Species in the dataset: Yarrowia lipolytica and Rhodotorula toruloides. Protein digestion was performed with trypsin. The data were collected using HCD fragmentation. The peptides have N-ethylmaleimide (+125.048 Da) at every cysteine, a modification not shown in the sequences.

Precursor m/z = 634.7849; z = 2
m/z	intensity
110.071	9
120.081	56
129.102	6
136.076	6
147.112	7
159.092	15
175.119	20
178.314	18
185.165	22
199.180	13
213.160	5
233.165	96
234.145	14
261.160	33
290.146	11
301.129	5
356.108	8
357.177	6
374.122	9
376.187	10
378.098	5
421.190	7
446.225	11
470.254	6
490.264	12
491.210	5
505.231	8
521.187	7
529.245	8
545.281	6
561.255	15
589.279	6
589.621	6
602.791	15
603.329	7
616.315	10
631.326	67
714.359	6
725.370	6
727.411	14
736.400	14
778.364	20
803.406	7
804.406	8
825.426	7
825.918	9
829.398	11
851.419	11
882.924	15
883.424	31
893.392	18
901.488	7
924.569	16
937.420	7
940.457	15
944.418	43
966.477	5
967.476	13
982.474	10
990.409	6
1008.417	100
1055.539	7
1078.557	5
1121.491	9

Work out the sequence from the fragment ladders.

Precursor neutral mass is 1267.555 Da (m/z 634.7849, charge state 2+).

y ladder from the C-terminus, baseline water + proton = 19.018:
y1 175.119: +156.101 = R
y2 290.146: +115.027 = D
y3 421.190: +131.044 = M
y5 631.326: +210.136 = a mass that would fit L/I + P
y6 778.364: +147.038 = M(+15.99)
y7 893.392: +115.028 = D
y8 1008.417: +115.025 = D
y9 1121.491: +113.074 = L/I
Last y ion to MH+: 147.07 = F

b series read N-terminus first; origin at a proton (1.007):
b2 261.160: +260.153 = a mass that would fit F + L/I
b3 376.187: +115.027 = D
b4 491.210: +115.023 = D

That gives FLDDM[Oxidation][210.136 Da]MDR; these steps do not settle the rest. I and L are not distinguished.

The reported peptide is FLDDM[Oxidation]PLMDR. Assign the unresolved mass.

PL accounts for the 210.136 gap (calc. 210.137).
The peptide's calculated mass is 1267.558 Da.

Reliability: 99%
Peak assignments: y8 = 1008.417; a2 = 233.165; y5 = 631.326; imm F = 120.081; y8-64 = 944.418; b2 = 261.160; y6 = 778.364; y1 = 175.119; y7 = 893.392; precursor-64^2 = 602.791; y9^2 = 561.255; y2 = 290.146; b3 = 376.187; y9 = 1121.491; y3 = 421.190; y6-64 = 714.359; y8-18 = 990.409; b4 = 491.210; int DDM[Oxidation] = 378.098